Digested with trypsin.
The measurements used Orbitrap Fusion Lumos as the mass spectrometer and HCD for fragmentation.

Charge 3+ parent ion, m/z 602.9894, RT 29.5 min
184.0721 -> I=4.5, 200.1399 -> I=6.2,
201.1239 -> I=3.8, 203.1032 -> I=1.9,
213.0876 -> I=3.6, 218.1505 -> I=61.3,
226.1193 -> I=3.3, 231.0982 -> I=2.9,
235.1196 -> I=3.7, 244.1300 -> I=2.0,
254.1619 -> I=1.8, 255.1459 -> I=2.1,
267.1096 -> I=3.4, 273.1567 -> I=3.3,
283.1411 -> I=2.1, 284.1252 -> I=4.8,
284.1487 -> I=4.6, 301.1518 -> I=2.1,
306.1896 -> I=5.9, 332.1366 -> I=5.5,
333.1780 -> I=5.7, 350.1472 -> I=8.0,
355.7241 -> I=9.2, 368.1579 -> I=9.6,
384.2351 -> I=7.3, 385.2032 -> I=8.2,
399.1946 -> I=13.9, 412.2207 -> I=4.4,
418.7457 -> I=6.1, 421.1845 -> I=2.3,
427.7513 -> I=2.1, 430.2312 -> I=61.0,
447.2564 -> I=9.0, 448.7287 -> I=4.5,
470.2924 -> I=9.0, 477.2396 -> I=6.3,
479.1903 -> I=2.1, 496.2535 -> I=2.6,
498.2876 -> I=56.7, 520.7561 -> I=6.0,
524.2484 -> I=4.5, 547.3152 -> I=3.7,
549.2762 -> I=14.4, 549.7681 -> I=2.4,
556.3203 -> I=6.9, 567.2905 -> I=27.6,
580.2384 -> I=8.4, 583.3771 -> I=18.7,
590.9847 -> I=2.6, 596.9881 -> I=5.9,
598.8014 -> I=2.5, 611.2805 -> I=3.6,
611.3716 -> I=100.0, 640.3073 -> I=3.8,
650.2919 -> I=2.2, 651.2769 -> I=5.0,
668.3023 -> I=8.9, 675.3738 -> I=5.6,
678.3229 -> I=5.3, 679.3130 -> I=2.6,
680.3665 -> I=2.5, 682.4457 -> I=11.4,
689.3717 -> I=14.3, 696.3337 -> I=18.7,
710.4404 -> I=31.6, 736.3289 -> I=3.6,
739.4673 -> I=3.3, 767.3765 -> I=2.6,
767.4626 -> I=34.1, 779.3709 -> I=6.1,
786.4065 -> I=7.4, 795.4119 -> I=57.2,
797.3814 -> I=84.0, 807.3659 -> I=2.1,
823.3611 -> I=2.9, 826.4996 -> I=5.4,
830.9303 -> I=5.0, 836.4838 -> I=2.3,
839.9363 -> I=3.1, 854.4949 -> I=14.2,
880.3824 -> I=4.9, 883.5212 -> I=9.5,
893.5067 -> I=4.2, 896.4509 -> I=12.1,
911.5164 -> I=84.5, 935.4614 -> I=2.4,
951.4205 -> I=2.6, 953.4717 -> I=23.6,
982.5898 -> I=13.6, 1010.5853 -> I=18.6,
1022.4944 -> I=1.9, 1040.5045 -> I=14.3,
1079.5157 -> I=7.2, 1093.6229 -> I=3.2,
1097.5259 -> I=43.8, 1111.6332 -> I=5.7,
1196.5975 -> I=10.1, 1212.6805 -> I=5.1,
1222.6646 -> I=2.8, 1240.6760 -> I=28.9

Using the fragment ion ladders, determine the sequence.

The precursor m/z of 602.9894 at charge 3+ translates to a neutral mass of 1805.946 Da.

y ladder (C-terminus first), start = water + proton (19.018):
y2 218.1505: +199.1327 = a gap that fits A + K (order open)
y3 333.1780: +115.0275 = D
y4 430.2312: +97.0532 = P
y5 567.2905: +137.0593 = H
y6 696.3337: +129.0432 = E
y7 797.3814: +101.0477 = T
y8 896.4509: +99.0695 = V
y9 953.4717: +57.0208 = G
y10 1040.5045: +87.0328 = S
y11 1097.5259: +57.0214 = G
y12 1196.5975: +99.0716 = V
The gap from the last y ion to the whole peptide (MH+) is 610.36, which corresponds to an unassigned stretch

Stepping through the b ions from the N-terminus, beginning from a proton (1.007):
b2 254.1619: +253.1546 = a gap that fits P + R (order open)
b3 385.2032: +131.0413 = M
b4 498.2876: +113.0844 = L/I
b5 611.3716: +113.0840 = L/I
b6 710.4404: +99.0688 = V
b7 767.4626: +57.0222 = G
b8 854.4949: +87.0323 = S
b9 911.5164: +57.0215 = G
b10 1010.5853: +99.0689 = V
b11 1111.6332: +101.0479 = T
b12 1240.6760: +129.0428 = E

The steps fix <gap 253.1546>MLLVGSGVTEHPD<gap 199.1327>, where a mass stands for residues that they leave open. L = Leu or Ile.

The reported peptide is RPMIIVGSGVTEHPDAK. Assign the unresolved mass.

253.1546 = RP (calculated 253.154)
199.1327 = AK (calculated 199.132)
Calculated mass 1805.946 Da; observed 1805.946 Da.

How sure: 99%
Assigned peaks: 611.3716 -> b5; 911.5164 -> b9; 797.3814 -> y7; 218.1505 -> y2; 430.2312 -> y4; 795.4119 -> b15++; 498.2876 -> b4; 1097.5259 -> y11; 767.4626 -> b7; 710.4404 -> b6; 1240.6760 -> b12; 567.2905 -> y5; 953.4717 -> y9; 696.3337 -> y6; 583.3771 -> a5; 1010.5853 -> b10; 549.2762 -> y5-H2O; 1040.5045 -> y10; 689.3717 -> b13++; 854.4949 -> b8; 399.1946 -> y7++; 982.5898 -> a10; 896.4509 -> y8; 682.4457 -> a6; 1196.5975 -> y12; 368.1579 -> internal-TEH; 883.5212 -> a9; 355.7241 -> b6++; 470.2924 -> a4; 447.2564 -> b9-H2O++; 385.2032 -> b3; 350.1472 -> internal-HPD; 786.4065 -> b15-H2O++; 384.2351 -> b7++; 1079.5157 -> y11-H2O; 556.3203 -> b11++; 477.2396 -> y9++; 200.1399 -> y2-H2O; 779.3709 -> y7-H2O; 418.7457 -> b8-H2O++; 520.7561 -> y10++; 596.9881 -> prec-H2O+++; 306.1896 -> b5++; 333.1780 -> y3; 1111.6332 -> b11; 826.4996 -> a8; 678.3229 -> y6-H2O; 1212.6805 -> a12; 830.9303 -> b16++; 284.1252 -> internal-PDA; 284.1487 -> y5++; 448.7287 -> y8++; 412.2207 -> y4-H2O; 893.5067 -> b9-H2O; 201.1239 -> y2-NH3; 547.3152 -> b11-H2O++; 235.1196 -> internal-HP; 213.0876 -> internal-PD; 267.1096 -> internal-EH; 226.1193 -> internal-VGS-H2O; 739.4673 -> a7; 1093.6229 -> b11-H2O; 231.0982 -> internal-TE; 1222.6646 -> b12-H2O; 679.3130 -> y6-NH3; 598.8014 -> y12++; 680.3665 -> b13-H2O++; 935.4614 -> y9-H2O; 836.4838 -> b8-H2O; 421.1845 -> internal-HPDA; 301.1518 -> internal-VGSG; 427.7513 -> b8++; 479.1903 -> internal-EHPD; 244.1300 -> internal-VGS; 1022.4944 -> y10-H2O; 203.1032 -> internal-TE-CO; 254.1619 -> b2